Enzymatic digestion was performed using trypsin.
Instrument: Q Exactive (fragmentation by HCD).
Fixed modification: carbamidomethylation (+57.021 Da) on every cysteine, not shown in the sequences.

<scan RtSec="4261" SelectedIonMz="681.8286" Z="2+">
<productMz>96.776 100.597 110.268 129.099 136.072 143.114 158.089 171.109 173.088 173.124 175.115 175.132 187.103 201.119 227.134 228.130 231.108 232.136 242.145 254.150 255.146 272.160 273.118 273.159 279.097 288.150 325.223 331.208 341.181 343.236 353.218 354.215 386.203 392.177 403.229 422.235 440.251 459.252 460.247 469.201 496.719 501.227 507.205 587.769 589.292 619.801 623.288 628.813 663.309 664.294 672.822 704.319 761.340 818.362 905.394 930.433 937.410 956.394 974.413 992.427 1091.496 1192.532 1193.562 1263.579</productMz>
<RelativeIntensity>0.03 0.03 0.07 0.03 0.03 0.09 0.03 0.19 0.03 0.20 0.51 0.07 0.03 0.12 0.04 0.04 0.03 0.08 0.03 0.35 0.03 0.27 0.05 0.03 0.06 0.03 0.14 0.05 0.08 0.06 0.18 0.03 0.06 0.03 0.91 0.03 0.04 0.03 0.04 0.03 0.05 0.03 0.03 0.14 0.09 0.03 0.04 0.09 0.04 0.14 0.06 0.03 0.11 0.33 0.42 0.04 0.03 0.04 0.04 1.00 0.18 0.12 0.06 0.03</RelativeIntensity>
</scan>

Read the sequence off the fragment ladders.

The precursor appears at m/z 681.8286 with charge 2+; its neutral mass is 1361.643 Da.

y series (read from the C-terminus; start 19.018, water plus a proton):
y ion 331.208: +312.190 = maybe R + R
y ion 460.247: +129.039 = E
y ion 589.292: +129.045 = E
y ion 704.319: +115.027 = D
y ion 761.340: +57.021 = G
y ion 818.362: +57.022 = G
y ion 905.394: +87.032 = S
y ion 992.427: +87.033 = S
y ion 1091.496: +99.069 = V
y ion 1192.532: +101.036 = T
y ion 1263.579: +71.047 = A
MH+ - last y ion: 99.07 = V

Sequence with mass gaps: VATVSSGGDEE[gap 312.190].

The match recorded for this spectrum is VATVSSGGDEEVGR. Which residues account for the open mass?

The gap of 312.190 is VGR, calculated 312.191.
The whole peptide comes to 1361.642 Da, against 1361.643 measured.

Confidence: confident
Explained peaks: b3-H2O (254.150), b3 (272.160), y3 (331.208), b4-H2O (353.218), b5-H2O (440.251), y4 (460.247), y10 2+ (496.719), y12-H2O 2+ (587.769), y5 (589.292), y13-H2O 2+ (623.288), p-H2O 2+ (672.822), y6 (704.319), y7 (761.340), y8 (818.362), y9 (905.394), y10-H2O (974.413), y10 (992.427), y11 (1091.496), y12 (1192.532), y13 (1263.579)